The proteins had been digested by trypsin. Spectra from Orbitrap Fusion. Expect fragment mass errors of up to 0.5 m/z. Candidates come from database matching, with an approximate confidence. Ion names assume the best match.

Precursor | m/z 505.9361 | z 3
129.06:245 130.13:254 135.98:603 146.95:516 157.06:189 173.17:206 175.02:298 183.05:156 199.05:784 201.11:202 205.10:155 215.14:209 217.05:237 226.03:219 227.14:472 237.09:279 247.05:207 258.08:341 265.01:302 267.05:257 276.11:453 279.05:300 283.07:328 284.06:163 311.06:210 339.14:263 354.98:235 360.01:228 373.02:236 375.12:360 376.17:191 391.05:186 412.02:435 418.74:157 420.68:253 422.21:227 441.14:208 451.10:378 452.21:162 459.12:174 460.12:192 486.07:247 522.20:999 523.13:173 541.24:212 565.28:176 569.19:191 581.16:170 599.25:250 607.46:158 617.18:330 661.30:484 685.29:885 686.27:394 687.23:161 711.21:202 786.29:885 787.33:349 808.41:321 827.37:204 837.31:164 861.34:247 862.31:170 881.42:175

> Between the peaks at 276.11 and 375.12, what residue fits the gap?
The spacing comes out at 99.01. That corresponds to valine (V), residue mass 99.07.

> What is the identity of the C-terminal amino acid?
The residue is lysine (K).

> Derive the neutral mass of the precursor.
1514.786 Da, obtained as 3 × (m/z − 1.00728).

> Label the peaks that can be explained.
146.95 y1 | 276.11 y2 | 375.12 y3 | 522.20 y4 | 685.29 y5 | 786.29 y6 | 227.14 b2 | 617.18 b6 | 129.06 y1-H2O | 599.25 b6-H2O | 199.05 a2 | 135.98 Imm-Y | 523.13 y4 isotope | 686.27 y5 isotope | 787.33 y6 isotope

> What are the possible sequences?
IISSSELTYFVEK (99%)

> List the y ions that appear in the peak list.
y1, y2, y3, y4, y5 and y6.

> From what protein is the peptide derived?
Sulfotransferase (Tery_1481, Q115Q4), residues 246 to 258.